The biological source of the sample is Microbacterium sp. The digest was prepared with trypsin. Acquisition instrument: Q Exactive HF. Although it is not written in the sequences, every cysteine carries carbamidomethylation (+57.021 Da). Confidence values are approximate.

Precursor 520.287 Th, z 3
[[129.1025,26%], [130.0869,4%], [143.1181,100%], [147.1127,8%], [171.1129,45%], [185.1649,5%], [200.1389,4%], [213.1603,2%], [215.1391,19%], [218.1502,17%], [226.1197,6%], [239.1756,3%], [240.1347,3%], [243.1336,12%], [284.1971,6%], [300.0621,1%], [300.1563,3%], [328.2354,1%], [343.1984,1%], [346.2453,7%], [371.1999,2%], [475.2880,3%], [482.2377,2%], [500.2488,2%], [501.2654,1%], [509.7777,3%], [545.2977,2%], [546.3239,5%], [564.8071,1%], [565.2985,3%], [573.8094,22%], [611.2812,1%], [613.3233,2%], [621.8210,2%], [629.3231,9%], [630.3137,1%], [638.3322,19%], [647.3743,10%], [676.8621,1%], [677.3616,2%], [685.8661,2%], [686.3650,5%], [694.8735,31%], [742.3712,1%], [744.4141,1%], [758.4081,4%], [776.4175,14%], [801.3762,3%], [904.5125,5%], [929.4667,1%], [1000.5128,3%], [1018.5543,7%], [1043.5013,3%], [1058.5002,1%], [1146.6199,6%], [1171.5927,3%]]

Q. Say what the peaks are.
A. [(147.1127, "y1 +K"), (218.1502, "y2 +A"), (346.2453, "y3 +K"), (475.2880, "y4 +E"), (546.3239, "y5 +A"), (647.3743, "y6 +T"), (776.4175, "y7 +E"), (904.5125, "y8 +K"), (1018.5543, "y9 +N"), (509.7777, "y9²⁺"), (545.2977, "y10²⁺ +A"), (1146.6199, "y11 +G"), (573.8094, "y11²⁺"), (638.3322, "y12²⁺ +E"), (694.8735, "y13²⁺ +L"), (744.4141, "y14²⁺ +V"), (171.1129, "b2 +AV"), (284.1971, "b3 +L"), (129.1025, "y1-H2O"), (130.0869, "y1-NH3"), (200.1389, "y2-H2O"), (328.2354, "y3-H2O"), (758.4081, "y7-H2O"), (501.2654, "y9-NH3²⁺"), (564.8071, "y11-H2O²⁺"), (565.2985, "y11-NH3²⁺"), (629.3231, "y12-H2O²⁺"), (685.8661, "y13-H2O²⁺"), (686.3650, "y13-NH3²⁺"), (143.1181, "a2"), (185.1649, "int. VL-CO"), (213.1603, "int. VL"), (215.1391, "int. LE-CO"), (243.1336, "int. LE"), (300.1563, "int. LEG")]

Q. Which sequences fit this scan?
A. AVLEGANKETAEKAK
Certainty: confident

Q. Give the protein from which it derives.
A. Large ribosomal subunit protein bL12 (rplL, A0A2T7WX13, Microbacterium testaceum), residues 101 to 115; the same sequence is also encoded elsewhere (other genes: 1).

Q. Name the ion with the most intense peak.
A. That's a2 at m/z 143.1181, in other words the first 2 residues (AV), charge 1+, minus CO.

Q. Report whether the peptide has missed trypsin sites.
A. n = 2; after K8 and K13.

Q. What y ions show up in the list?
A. y1, y2, y3, y4, y5, y6, y7, y8, y9, y10, y11, y12, y13 and y14.